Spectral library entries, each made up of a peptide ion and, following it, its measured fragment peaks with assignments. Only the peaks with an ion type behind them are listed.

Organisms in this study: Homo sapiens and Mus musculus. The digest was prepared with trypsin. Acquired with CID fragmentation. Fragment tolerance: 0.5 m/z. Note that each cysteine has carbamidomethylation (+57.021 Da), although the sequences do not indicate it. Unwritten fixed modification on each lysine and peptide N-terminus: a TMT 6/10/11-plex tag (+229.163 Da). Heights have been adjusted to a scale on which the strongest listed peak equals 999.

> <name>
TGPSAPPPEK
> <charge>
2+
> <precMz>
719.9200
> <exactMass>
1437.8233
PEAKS
331.2 / 78 b(1) | 376.2 / 174 y(1) | 388.3 / 101 b(2) | 544.5 / 32 a(4) | 572.3 / 87 b(4)
602.4 / 136 y(3) | 615.3 / 262 a(5) | 625.4 / 45 b(5)-H2O | 643.5 / 676 b(5) | 699.2 / 195 y(4)
700.3 / 60 y(4) iso1 | 711.0 / 296 p-H2O 2+ | 740.3 / 23 b(6) | 796.6 / 999 y(5) | 1051.4 / 108 y(8)
1052.6 / 30 y(8) iso1 | 1063.4 / 99 b(9) | 1108.6 / 60 y(9) | 1109.5 / 32 y(9) iso1
Probability correct: 99%